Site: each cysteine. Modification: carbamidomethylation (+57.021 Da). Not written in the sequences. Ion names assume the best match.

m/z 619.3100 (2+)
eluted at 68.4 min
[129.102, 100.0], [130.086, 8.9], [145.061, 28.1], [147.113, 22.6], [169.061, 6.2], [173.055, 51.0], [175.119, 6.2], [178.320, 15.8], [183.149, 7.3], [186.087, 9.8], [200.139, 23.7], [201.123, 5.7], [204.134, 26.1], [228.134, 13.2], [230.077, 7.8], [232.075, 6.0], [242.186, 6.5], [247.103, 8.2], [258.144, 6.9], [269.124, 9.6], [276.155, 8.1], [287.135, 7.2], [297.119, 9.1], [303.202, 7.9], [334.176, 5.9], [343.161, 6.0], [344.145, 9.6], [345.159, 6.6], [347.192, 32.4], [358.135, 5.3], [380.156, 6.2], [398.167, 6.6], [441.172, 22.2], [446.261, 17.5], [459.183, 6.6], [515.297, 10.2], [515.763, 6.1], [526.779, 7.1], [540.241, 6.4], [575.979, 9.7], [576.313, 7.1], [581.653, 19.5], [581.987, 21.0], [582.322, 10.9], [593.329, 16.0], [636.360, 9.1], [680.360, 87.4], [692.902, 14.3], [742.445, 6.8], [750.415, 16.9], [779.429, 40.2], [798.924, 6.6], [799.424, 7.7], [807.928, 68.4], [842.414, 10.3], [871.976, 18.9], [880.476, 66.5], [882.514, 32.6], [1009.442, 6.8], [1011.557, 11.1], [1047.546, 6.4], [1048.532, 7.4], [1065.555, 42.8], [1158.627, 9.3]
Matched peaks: 147.11 y1, 276.16 y2, 347.19 y3, 446.26 y4, 593.33 y5, 680.36 y6, 779.43 y7, 880.48 y8, 1065.56 y10, 173.06 b1, 230.08 b2, 358.14 b3, 459.18 b4, 129.10 y1-H2O, 130.09 y1-NH3, 258.14 y2-H2O, 1047.55 y10-H2O, 1048.53 y10-NH3, 441.17 b4-H2O, 540.24 b5-H2O, 145.06 a1, 186.09 GQ internal, 201.12 TV internal, 269.12 GQT-H2O internal, 287.14 GQT internal, 334.18 VSF internal
Potential peptides:
1) [Carbamyl]-EGQTVSFVAEK (prob. 90%)
Calculated monoisotopic mass: 1236.5986 Da; Precursor error: +5.5 ppm; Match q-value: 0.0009; Precursor neutral mass: 1236.605 Da

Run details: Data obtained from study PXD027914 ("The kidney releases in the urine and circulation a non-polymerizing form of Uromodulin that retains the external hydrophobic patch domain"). Conditions of this sample: organism: Homo sapiens; method: Orbitrap Fusion Lumos, trypsin digest, EThcD. Cleaved with trypsin. How were the ions fragmented? By HCD.